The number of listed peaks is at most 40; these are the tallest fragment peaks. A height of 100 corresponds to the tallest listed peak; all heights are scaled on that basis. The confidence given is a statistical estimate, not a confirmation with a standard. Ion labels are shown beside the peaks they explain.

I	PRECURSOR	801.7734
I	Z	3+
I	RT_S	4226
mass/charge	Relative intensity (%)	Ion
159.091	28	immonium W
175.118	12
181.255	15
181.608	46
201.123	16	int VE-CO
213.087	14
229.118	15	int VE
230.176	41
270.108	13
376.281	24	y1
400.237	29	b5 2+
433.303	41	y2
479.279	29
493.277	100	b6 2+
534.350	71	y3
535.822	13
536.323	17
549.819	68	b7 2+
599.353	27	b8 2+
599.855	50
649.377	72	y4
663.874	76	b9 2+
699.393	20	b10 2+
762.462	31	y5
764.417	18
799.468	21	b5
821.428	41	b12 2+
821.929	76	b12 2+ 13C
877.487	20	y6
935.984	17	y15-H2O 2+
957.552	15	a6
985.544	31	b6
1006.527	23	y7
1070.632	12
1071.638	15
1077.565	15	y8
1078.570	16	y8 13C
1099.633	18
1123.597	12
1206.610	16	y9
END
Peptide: [+229.1629]-RENGLWIVEAEDIDTGK[+229.1629]
Confidence: 0.99
Modifications: a TMT 6/10/11-plex tag on the N-terminus and a TMT 6/10/11-plex tag on K17
Elemental formula: C100[13C]8H173N25[15N]2O34
Mass error: +5.7 ppm
Intensity explained: 74%
Protein: Aerobic glycerol-3-phosphate dehydrogenase (glpD, P13035)
Location: 177-193
Protein's organism: Escherichia coli
Residues the ladder does not order: R1-L5

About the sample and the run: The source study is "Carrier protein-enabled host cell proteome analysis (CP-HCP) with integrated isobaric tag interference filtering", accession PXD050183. Sample origin: Escherichia coli. Recorded for this sample: strain: DH5-alpha; material: cell lysate digest; medium: LB broth. The protein sample was treated with trypsin for digestion. Spectra from Orbitrap Fusion, fragmentation method HCD.